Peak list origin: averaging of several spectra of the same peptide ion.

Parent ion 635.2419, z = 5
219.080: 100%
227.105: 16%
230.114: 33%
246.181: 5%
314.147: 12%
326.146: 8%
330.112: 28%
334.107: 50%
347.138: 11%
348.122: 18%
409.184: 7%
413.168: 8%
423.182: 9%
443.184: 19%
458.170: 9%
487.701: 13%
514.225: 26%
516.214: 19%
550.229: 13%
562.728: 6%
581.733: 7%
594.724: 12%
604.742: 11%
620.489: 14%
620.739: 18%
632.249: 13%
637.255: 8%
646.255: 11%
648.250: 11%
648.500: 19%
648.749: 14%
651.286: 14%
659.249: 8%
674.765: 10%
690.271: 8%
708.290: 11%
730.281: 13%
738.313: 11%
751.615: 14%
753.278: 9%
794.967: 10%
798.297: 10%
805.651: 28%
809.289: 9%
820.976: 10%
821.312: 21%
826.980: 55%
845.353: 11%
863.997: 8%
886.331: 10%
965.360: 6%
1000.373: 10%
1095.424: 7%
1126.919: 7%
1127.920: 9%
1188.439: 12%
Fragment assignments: 219.080 is b2+; 227.105 is int. PE; 230.114 is int. TQ; 314.147 is y3+; 326.146 is y6++; 330.112 is int. DMT-H2O; 334.107 is b3+; 348.122 is int. DMT; 413.168 is int. PEGE; 443.184 is y4+; 514.225 is y5+; 550.229 is int. PEGEH; 562.728 is y11-CH4SO++; 594.724 is y11++; 637.255 is int. PEGEHS; 651.286 is y6+; 659.249 is y12++; 738.313 is y7+; 751.615 is y21+++; 753.278 is y14++; 826.980 is y23+++; 886.331 is y16++; 965.360 is y18++; 1000.373 is y9+; 1126.919 is y21++; 1188.439 is y11+
Possible sequences:
1. SMDMTQPEGEHSAHEGMEGMDM[Oxidation]SHAESAH (highly likely, 90%)
2. SMDMTQPEGEHSAHEGMEGM[Oxidation]DMSHAESAH (less likely, 10%)
Cleavages seen: 15 of 28 | Order taken from the database: S1-M2, M4-Q6, P7-E8, G9-H11, S12-A13, H14-E15, G16-M17, G19-M20, D21-M22, S27-H29

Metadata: Sampled organism(s): Escherichia coli. Tandem mass spectra were obtained by HCD.